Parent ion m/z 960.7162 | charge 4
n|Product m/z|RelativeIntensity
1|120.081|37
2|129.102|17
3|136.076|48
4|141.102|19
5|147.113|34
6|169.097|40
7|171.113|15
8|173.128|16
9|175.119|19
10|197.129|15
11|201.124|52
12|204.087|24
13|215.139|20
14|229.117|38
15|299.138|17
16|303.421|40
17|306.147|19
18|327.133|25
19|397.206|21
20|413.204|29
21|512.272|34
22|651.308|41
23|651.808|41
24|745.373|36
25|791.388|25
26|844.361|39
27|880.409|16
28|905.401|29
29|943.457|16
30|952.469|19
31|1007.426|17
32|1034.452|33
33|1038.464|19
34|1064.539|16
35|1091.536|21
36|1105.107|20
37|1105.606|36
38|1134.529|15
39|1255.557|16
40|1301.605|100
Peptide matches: {"DITTVNFPPALASGGGYTM[+15.9949]SSQLTLPAVEC[+57.0215]PEGESVK": "low"}
Precursor neutral mass: 3838.836 Da
Annotated peaks: 1301.61 = y12, 201.12 = a2, 136.08 = immonium Y, 651.81 = y12++ isotope, 651.31 = y12++, 169.10 = internal-PA, 229.12 = b2, 120.08 = immonium F, 745.37 = y7, 147.11 = y1, 512.27 = b5-H2O, 1034.45 = y9, 905.40 = y8, 413.20 = b4-H2O, 791.39 = b7, 397.21 = internal-PAVE, 215.14 = internal-IT, 141.10 = internal-PA-CO, 129.10 = y1-H2O, 197.13 = internal-IT-H2O, 171.11 = internal-AV

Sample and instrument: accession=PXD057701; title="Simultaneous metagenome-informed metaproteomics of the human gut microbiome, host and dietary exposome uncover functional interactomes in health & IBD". Species listed for the study: Homo sapiens and Mus musculus. The sample was digested using trypsin. Fragmentation used: HCD.